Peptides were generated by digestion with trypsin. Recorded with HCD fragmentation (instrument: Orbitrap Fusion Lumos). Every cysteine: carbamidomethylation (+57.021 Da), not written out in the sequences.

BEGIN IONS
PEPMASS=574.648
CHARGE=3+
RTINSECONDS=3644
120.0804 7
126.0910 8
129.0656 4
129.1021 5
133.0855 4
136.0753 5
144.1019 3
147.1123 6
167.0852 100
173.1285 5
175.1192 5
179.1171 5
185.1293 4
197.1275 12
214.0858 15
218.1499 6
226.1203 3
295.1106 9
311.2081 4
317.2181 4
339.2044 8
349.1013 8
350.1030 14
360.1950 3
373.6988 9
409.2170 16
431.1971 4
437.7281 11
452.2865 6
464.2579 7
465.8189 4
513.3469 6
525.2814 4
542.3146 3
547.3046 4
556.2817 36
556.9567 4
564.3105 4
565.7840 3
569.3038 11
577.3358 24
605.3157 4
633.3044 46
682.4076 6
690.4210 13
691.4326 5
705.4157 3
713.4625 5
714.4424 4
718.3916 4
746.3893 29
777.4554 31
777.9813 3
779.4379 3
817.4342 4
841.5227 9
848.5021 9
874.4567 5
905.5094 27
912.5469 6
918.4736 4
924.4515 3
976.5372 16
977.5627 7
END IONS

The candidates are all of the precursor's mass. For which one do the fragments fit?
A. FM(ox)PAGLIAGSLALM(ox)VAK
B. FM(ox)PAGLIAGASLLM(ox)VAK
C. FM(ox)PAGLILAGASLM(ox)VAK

It's B: FM(ox)PAGLIAGASLLM(ox)VAK.

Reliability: 0.99
Fragment assignments: 633.3044 [b6+], 777.4554 [y7+], 746.3893 [b7+], 905.5094 [y9+], 577.3358 [y5+], 976.5372 [y10+], 690.4210 [y6+], 569.3038 [b6-CH4SO+], 848.5021 [y8+], 295.1106 [b2+], 339.2044 [internal PAGL], 120.0804 [imm(F)], 464.2579 [y4+], 147.1123 [y1+], 912.5469 [y10-CH4SO+], 452.2865 [internal PAGLI], 218.1499 [y2+], 129.1021 [y1-H2O+], 874.4567 [b9+], 817.4342 [b8+], 718.3916 [a7+], 317.2181 [y3+], 705.4157 [y15-H2O++], 226.1203 [internal PAG], 360.1950 [internal LM(ox)V]